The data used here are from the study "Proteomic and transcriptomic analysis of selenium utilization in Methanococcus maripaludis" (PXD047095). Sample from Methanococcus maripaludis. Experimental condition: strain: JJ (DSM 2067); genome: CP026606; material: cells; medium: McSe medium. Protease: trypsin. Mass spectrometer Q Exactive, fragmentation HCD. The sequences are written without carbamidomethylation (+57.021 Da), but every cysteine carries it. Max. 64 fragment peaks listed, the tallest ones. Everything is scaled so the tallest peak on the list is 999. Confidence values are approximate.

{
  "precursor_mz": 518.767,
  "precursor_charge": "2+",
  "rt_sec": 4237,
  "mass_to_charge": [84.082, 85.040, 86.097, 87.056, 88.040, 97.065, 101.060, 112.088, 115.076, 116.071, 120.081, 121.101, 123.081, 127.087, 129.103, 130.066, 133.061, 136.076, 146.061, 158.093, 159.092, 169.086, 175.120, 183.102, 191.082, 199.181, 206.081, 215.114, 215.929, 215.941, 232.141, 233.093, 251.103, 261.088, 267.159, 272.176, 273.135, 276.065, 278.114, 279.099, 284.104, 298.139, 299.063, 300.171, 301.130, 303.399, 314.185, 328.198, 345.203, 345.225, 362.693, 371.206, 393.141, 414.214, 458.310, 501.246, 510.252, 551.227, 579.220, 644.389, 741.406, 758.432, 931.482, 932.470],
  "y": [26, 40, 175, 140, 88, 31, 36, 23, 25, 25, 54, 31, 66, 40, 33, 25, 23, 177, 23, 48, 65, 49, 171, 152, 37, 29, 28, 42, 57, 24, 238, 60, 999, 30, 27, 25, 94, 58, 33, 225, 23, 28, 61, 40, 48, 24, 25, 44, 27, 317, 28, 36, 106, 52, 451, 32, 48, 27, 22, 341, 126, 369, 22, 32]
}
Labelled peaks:
175.120 y1
232.141 y2
345.225 y3
458.310 y4
644.389 y5
758.432 y6
279.099 b2
393.141 b3
579.220 b4
158.093 y1-NH3
215.114 y2-NH3
328.198 y3-NH3
314.185 y5-NH3++
741.406 y6-NH3
371.206 y6-NH3++
261.088 b2-H2O
88.040 a1
251.103 a2
551.227 a4
510.252 precursor-NH3++
272.176 int. WL-CO
273.135 int. NW-CO
278.114 int. YN
300.171 int. WL
301.130 int. NW
414.214 int. NWL
86.097 immonium L/I
87.056 immonium N
112.088 immonium R-NH3
136.076 immonium Y
159.092 immonium W
Putative peptide: DYNWLIGR [99%]
Modified residues: none
Intensity explained: 78%
Neutral mass: 1035.519 Da